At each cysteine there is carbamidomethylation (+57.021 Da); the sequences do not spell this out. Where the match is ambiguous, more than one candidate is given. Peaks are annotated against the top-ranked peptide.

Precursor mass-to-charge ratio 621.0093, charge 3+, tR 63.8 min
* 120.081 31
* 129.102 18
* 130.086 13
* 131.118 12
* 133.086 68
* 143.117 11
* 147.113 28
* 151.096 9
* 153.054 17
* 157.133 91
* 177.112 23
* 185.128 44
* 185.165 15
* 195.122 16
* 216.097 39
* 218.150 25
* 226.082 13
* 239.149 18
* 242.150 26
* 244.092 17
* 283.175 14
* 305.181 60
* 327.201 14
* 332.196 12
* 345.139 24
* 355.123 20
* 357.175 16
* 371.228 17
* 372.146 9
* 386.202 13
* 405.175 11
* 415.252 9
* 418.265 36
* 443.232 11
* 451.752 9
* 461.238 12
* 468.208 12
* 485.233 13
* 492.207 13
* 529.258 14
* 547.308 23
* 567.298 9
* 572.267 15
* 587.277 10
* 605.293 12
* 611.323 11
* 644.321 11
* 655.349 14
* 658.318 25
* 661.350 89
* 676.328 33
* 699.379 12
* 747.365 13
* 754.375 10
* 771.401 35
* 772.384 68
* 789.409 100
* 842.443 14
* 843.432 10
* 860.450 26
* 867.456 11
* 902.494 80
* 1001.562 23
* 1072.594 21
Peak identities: 147.113 [y1], 218.150 [y2], 305.181 [y3], 418.265 [y4], 547.308 [y5], 661.350 [y6], 902.494 [y8], 451.752 [y8++], 1001.562 [y9], 185.128 [b2], 529.258 [b5], 676.328 [b6], 789.409 [b7], 860.450 [b8], 1072.594 [b10], 129.102 [y1-H2O], 130.086 [y1-NH3], 644.321 [y6-NH3], 386.202 [y7-H2O++], 443.232 [y8-NH3++], 658.318 [b6-H2O], 771.401 [b7-H2O], 772.384 [b7-NH3], 842.443 [b8-H2O], 157.133 [a2], 216.097 [internal SQ], 226.082 [internal NE-H2O], 242.150 [internal LQ], 244.092 [internal NE], 332.196 [internal FLA], 345.139 [internal SQE], 357.175 [internal NEL], 405.175 [internal QEF], 461.238 [internal EFLA], 485.233 [internal LQNE], 492.207 [internal SQEF], 120.081 [imm(F)]
Top candidate: ALSQEFLAVLQNELSAK - near certain, 99%
Modifications: none
Elemental formula: C83H137N21O27
Error: +3.6 ppm
Share of listed intensity explained: 73%
Cleavages seen: 13 of 16
Order not fixed by the main ion series: A1-L2, S3-E5

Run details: The digestion used trypsin. The measurements used Q Exactive as the mass spectrometer and HCD for fragmentation.